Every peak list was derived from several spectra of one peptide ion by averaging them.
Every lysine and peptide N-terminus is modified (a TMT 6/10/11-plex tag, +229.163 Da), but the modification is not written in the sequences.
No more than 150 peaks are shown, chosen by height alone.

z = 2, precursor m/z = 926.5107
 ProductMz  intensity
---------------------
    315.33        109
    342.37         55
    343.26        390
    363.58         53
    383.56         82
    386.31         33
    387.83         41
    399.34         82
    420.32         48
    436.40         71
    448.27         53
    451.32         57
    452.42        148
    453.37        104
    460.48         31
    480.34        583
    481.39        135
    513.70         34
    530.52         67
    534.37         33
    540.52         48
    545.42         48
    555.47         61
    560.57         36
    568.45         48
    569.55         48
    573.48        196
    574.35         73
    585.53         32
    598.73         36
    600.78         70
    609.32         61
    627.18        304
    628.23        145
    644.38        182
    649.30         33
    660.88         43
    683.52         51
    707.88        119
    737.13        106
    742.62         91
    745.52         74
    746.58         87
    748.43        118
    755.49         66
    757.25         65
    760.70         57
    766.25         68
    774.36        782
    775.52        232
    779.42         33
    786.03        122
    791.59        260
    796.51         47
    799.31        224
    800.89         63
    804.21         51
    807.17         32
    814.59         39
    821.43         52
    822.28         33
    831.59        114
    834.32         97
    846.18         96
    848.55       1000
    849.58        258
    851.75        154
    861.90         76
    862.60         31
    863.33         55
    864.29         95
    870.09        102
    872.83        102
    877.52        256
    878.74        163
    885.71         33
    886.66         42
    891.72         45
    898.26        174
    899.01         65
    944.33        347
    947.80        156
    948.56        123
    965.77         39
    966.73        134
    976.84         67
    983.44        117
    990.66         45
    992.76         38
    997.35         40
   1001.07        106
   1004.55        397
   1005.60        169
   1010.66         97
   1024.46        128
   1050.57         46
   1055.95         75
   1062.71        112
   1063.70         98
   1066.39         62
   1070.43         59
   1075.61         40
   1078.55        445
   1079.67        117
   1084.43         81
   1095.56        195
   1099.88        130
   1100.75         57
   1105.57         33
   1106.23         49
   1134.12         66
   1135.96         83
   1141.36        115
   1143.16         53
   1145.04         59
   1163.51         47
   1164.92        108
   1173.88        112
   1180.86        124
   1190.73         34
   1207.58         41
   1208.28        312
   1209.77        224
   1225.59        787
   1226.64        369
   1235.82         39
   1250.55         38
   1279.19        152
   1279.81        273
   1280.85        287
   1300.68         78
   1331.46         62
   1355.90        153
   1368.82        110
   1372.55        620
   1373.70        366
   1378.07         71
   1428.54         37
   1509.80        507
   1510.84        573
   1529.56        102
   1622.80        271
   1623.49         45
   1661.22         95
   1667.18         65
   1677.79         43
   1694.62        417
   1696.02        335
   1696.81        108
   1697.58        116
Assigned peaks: 573.48 (y5) | 644.38 (y6 +A) | 791.59 (y7 +F) | 848.55 (y8 +G) | 1078.55 (y10 +MV) | 1225.59 (y11 +F) | 1372.55 (y12 +F) | 1509.80 (y13 +H) | 343.26 (b1 +L) | 480.34 (b2 +H) | 627.18 (b3 +F) | 774.36 (b4 +F) | 1004.55 (b6 +MV) | 1279.81 (b9 +GFA) | 1677.79 (b13) | 1207.58 (y11-18) | 609.32 (b3-18) | 1190.73 (b8-18) | 315.33 (a1) | 452.42 (a2) | 877.52 (a5) | 746.58 (a4 or y13-18^2+) | 481.39 (b2 isotope) | 574.35 (y5 isotope) | 628.23 (b3 isotope) | 775.52 (b4 isotope) | 849.58 (y8 isotope) | 1005.60 (b6 isotope) | 1079.67 (y10 isotope) | 1226.64 (y11 isotope) | 1373.70 (y12 isotope) | 1510.84 (y13 isotope)
Suggested sequence: LHFFMVGFAPLTSR [confident, 99%]
PTMs: only the fixed ones
Molecular formula: C86[13C]4H135N20[15N]O19S
Residues whose order the peaks leave open: M5-V6, P10-S13

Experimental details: The sample was sourced from Zea mays. Precursor fragmentation: CID. The fragment scans are low resolution (about ±0.5 m/z).